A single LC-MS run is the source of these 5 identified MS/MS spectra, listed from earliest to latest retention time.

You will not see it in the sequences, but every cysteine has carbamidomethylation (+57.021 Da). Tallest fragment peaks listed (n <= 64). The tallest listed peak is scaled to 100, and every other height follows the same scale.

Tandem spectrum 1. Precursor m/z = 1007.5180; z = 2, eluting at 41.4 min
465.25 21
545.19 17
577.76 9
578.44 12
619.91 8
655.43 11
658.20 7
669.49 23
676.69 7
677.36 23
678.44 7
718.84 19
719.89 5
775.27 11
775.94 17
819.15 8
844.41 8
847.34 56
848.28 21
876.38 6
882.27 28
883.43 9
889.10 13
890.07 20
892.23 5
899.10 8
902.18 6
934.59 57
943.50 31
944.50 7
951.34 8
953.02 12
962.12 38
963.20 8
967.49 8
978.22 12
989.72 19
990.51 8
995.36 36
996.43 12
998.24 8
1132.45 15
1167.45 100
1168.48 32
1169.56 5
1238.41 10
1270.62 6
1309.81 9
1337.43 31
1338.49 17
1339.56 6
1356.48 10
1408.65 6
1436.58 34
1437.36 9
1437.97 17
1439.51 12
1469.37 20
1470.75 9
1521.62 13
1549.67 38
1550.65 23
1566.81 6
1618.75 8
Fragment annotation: 465.25 = y4 | 545.19 = b4 | 619.91 = b11^2 | 658.20 = b5 | 677.36 = y6 | 678.44 = y6 13C | 718.84 = b13^2 | 775.27 = b14^2 | 847.34 = y8 | 848.28 = y8 13C | 882.27 = b7 | 883.43 = b7 13C | 899.10 = b16^2 | 934.59 = b17^2 | 962.12 = y9 | 963.20 = y9 13C | 967.49 = a8 | 978.22 = b8-NH3 | 995.36 = b8 | 996.43 = b8 13C | 998.24 = parent-H2O^2 | 1132.45 = y11 | 1167.45 = b10 | 1168.48 = b10 13C | 1238.41 = b11 | 1337.43 = b12 | 1338.49 = b12 13C | 1356.48 = y13 | 1408.65 = a13 | 1436.58 = b13 | 1549.67 = b14 | 1550.65 = b14 13C | 1566.81 = y15-H2O | 1618.75 = b15-H2O
First choice: ICRDLSHIGDAVVISCAK
Certainty: very strong, 99%
Alternatives: none

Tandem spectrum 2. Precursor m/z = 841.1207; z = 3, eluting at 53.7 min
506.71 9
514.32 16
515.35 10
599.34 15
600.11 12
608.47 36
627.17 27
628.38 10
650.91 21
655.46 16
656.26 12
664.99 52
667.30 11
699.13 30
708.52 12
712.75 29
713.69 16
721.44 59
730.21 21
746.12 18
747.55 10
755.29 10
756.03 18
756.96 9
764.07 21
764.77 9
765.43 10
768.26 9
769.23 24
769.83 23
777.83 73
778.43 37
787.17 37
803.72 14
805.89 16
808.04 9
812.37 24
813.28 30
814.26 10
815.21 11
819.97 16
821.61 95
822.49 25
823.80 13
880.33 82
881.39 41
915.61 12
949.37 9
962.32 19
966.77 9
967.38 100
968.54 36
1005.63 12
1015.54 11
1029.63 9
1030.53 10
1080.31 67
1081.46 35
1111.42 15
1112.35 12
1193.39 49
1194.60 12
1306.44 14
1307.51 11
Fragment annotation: 608.47 = b10^2 | 627.17 = b5 | 664.99 = b11^2 | 721.44 = b12^2 | 777.83 = b13^2 | 787.17 = b6 | 821.61 = b14^2 | 880.33 = y8 | 881.39 = y8 13C | 949.37 = y9-H2O | 967.38 = y9 | 968.54 = y9 13C | 1005.63 = b18^2 | 1080.31 = y10 | 1081.46 = y10 13C | 1193.39 = y11 | 1306.44 = y12 | 1307.51 = y12 13C
First choice: IRDELCKNGEILLSPALSYTTK
Certainty: very strong, 99%
Alternatives: none

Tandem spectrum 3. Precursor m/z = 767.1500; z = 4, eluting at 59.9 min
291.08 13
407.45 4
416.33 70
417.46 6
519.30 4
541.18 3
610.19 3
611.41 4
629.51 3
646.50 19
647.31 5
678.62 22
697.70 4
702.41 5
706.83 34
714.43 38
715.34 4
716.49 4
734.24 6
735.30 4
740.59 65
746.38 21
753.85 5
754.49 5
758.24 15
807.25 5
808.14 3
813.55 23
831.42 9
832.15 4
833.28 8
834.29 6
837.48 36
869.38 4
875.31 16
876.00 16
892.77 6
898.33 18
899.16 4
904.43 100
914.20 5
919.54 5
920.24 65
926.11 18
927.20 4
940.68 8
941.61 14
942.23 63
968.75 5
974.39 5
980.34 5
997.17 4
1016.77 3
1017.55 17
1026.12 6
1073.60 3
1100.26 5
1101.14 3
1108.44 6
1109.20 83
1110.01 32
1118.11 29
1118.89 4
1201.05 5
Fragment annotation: 291.08 = y3 | 416.33 = y8^2 | 519.30 = y5 | 646.50 = y17^3 | 746.38 = y20^3 | 813.55 = y8-H2O or y22^3 | 831.42 = y8 | 837.48 = y23^3 | 875.31 = y24^3 | 898.33 = y25-H2O^3 | 904.43 = y25^3 | 926.11 = b25^3 | 942.23 = y26^3 | 1017.55 = y18-H2O^2 | 1109.20 = b20-H2O^2 | 1118.11 = b20^2
First choice: ELISNASDALDKIRYESLTDPSKLDSGK
Certainty: very strong, 99%
Alternatives: none

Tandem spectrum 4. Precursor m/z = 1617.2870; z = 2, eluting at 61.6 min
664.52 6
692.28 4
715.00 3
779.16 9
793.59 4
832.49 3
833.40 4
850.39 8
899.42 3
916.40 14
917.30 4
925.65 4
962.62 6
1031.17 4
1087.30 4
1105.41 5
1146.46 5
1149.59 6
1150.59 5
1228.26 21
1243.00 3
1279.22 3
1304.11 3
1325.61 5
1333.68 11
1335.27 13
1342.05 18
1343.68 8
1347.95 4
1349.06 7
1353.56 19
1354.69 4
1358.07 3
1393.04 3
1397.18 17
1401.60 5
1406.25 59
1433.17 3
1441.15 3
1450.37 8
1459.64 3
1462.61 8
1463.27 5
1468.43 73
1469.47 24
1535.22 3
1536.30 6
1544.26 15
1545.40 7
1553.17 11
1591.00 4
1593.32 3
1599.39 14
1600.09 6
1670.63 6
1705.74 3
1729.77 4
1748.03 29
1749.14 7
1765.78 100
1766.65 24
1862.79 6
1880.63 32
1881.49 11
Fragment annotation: 779.16 = b7 | 833.40 = y7-NH3 | 850.39 = y7 | 1149.59 = y10 | 1150.59 = y10 13C | 1228.26 = y21^2 | 1325.61 = a12 | 1335.27 = b12-H2O | 1342.05 = y23^2 | 1353.56 = b12 | 1354.69 = b12 13C | 1397.18 = b25-H2O^2 | 1406.25 = b25^2 | 1450.37 = b13-H2O | 1462.61 = b26^2 | 1468.43 = b13 | 1469.47 = b13 13C | 1544.26 = b27^2 | 1765.78 = y15 | 1766.65 = y15 13C | 1862.79 = y16-H2O | 1880.63 = y16 | 1881.49 = y16 13C
First choice: SGKYDLDFKSPDDPSRYISPDQLADLYK
Certainty: strong, 90%
Alternatives: none

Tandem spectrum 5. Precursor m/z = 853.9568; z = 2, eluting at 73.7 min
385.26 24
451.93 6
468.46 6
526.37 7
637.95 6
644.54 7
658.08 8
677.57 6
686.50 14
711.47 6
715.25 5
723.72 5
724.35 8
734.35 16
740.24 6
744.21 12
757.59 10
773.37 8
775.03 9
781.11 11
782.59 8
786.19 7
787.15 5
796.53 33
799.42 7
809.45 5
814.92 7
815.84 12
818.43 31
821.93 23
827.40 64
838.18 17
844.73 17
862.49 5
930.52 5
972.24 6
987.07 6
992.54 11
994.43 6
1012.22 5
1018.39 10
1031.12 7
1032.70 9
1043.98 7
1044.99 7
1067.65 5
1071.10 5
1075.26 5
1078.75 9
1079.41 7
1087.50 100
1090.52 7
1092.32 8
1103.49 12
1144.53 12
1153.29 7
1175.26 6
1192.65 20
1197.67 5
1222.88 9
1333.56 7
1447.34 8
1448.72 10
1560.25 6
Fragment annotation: 644.54 = y5 | 734.35 = a6 | 744.21 = b6-H2O | 781.11 = b13^2 | 796.53 = y13^2 | 827.40 = y7-NH3 | 992.54 = b8 | 1333.56 = y11-NH3
First choice: DLKEEFTEALRDLK
Certainty: very strong, 99%
Alternatives: none

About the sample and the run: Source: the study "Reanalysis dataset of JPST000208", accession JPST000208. The sample was sourced from Homo sapiens. The proteins had been digested by trypsin. Spectrometer: LTQ Orbitrap Velos. Expect fragment mass errors of up to 0.5 m/z.